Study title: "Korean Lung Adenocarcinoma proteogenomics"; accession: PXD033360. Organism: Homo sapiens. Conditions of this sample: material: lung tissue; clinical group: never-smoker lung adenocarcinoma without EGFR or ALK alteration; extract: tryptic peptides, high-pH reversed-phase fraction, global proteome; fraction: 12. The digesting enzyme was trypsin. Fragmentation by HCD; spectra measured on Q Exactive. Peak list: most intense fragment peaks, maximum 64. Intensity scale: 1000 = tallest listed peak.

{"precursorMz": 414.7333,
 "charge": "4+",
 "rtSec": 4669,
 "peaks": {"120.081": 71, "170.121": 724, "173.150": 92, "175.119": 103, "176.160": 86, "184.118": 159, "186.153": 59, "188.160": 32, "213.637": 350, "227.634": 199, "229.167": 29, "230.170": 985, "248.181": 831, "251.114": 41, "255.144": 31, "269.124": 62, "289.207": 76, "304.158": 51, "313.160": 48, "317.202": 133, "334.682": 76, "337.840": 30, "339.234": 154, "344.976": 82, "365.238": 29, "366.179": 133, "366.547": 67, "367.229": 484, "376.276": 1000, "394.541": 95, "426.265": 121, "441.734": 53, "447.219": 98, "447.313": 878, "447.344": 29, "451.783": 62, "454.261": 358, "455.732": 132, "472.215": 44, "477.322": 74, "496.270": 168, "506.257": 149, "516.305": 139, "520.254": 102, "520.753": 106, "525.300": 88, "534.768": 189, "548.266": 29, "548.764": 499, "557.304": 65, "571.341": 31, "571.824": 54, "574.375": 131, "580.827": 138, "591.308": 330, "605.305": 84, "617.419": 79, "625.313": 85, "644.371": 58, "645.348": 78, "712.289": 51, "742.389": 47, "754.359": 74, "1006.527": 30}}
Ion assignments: 376.276 y1; 447.313 y2; 617.419 y4; 451.783 y6^2; 516.305 y7^2; 580.827 y8^2; 645.348 y9^2; 367.229 b1; 184.118 b1^2; 496.270 b2; 625.313 b3; 313.160 b3^2; 754.359 b4; 455.732 b5^2; 304.158 b5^3; 520.254 b6^2; 548.764 b7^2; 366.179 b7^3; 605.305 b8^2; 571.824 y8-18^2; 447.219 b5-17^2; 339.234 a1; 472.215 internal-EREG; 230.170 whole tag; 520.753 b6^2 iso1
Peptide: [+229.1629]-HEEEREGLAK[+229.1629]
Confidence: 99%
Mods: a TMT 6/10/11-plex tag on the N-terminus and a TMT 6/10/11-plex tag on K10
Chemical formula: C65[13C]8H120N18[15N]2O23
Calculated monoisotopic mass: 1654.9044 Da
Share of listed intensity explained: 53%
Cleavages seen: 9 of 9
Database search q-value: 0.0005
Precursor neutral mass: 1654.904 Da
Order not shown by the fragments: none